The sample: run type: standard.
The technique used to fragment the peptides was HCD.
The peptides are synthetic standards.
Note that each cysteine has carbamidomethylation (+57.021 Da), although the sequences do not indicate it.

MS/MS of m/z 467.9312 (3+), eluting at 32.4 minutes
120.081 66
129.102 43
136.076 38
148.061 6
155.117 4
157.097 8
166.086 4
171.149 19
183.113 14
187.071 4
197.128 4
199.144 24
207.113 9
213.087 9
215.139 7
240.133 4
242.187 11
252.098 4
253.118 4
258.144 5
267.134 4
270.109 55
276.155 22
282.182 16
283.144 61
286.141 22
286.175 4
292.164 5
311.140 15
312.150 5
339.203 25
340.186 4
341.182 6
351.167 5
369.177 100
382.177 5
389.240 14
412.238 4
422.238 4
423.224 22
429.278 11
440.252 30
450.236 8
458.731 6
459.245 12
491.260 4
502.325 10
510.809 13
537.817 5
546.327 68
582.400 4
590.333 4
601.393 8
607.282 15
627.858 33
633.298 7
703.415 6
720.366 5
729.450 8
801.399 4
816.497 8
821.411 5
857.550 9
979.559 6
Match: FYAYKQVILKE
Conf.: almost certain, 99%
Elemental formula: C69H104N14O17
Calculated mass: 1400.7704 Da
Share of listed intensity explained: 40%
Backbone bonds with an ion: 9 of 10
Observed mass: 1400.772 Da
Labelled peaks: y1 at 148.061 | y2 at 276.155 | y3 at 389.240 | y4 at 502.325 | y5 at 601.393 | y6 at 729.450 | y7 at 857.550 | y7^2 at 429.278 | y8^2 at 510.809 | y9^2 at 546.327 | b2 at 311.140 | b3 at 382.177 | b6 at 801.399 | y2-H2O at 258.144 | y9-NH3^2 at 537.817 | a2 at 283.144 | internal-LK at 242.187 | internal-YK at 292.164 | internal-AYKQ at 491.260 | Imm-F at 120.081 | Imm-Y at 136.076